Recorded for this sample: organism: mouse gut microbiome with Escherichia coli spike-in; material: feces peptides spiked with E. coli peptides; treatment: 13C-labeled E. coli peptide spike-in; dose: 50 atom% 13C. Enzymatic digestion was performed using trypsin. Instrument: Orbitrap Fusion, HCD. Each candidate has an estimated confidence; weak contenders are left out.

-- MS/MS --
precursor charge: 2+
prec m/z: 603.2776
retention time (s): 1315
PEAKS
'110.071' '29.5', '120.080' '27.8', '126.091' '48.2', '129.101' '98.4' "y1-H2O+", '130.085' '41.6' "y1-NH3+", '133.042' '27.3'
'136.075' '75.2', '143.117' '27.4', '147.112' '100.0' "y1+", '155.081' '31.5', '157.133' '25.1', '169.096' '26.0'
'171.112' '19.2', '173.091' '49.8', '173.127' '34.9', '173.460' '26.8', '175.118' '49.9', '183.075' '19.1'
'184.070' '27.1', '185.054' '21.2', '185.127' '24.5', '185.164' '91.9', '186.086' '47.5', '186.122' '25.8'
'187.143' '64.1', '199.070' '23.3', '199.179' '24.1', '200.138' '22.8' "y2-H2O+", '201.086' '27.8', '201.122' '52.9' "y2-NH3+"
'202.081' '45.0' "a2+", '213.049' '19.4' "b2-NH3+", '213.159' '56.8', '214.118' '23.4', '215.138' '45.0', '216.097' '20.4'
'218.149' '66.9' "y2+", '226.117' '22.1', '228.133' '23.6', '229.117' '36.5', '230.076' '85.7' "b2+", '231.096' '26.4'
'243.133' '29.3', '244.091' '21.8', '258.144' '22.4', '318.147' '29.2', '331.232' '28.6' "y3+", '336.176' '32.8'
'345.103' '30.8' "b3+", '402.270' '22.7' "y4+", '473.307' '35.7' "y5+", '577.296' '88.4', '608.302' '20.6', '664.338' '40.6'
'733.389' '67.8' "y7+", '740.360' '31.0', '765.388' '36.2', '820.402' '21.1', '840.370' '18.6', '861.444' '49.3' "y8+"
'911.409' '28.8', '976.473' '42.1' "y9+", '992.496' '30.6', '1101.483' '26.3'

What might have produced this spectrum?
NDDQMEAALAK (confidence 99%)

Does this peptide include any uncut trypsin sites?
Missed cleavages: none.

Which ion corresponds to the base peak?
m/z 147.112 is identified as y1+, representing the last residue (K), charge 1+.

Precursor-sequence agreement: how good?
The deviation from the calculated m/z of 603.2770 is +1.0 ppm.

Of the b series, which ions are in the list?
b2 and b3.